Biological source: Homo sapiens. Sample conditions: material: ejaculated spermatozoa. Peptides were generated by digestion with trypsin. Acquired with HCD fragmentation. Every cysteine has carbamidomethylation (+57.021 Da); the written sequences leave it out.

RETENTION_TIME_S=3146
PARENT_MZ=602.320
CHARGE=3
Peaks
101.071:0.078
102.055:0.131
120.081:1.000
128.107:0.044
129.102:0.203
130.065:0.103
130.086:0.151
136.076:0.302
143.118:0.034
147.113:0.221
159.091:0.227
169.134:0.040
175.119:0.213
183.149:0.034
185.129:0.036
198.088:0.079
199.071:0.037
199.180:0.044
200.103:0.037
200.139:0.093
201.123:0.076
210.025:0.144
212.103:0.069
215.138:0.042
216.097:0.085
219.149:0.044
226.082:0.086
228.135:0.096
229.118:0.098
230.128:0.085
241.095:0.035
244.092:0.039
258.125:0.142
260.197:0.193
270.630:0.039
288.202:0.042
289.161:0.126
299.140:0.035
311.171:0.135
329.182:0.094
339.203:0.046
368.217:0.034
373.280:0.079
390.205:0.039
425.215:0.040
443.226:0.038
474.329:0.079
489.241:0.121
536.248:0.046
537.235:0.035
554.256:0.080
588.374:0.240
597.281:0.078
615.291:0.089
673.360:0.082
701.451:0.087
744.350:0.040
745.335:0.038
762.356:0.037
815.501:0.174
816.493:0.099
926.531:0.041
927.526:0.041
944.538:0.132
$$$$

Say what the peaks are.
y1 = 147.113; y2 = 260.197; y3 = 373.280; y4 = 474.329; y5 = 588.374; y6 = 701.451; y7 = 815.501; y8 = 944.538; b2 = 258.125; b6 = 615.291; b7 = 762.356; y1-H2O = 129.102; y1-NH3 = 130.086; y8-H2O = 926.531; y8-NH3 = 927.526; b6-H2O = 597.281; b7-H2O = 744.350; b7-NH3 = 745.335; a2 = 230.128; internal NT-H2O = 198.088; internal AQ = 200.103; internal NI-CO = 200.139; internal VE-CO = 201.123; internal TI = 215.138; internal NT = 216.097; internal EN-H2O = 226.082; internal NI = 228.135; internal VE = 229.118; internal EN = 244.092; internal INT-H2O = 311.171; internal INT = 329.182; internal NINT = 443.226; immonium Q = 101.071; immonium E = 102.055; immonium F = 120.081; immonium W = 159.091

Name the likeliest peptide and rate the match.
WAAQTGFVENINTILK, fairly high

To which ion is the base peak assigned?
The m/z 120.081 peak is immonium F, meaning the immonium ion of phenylalanine.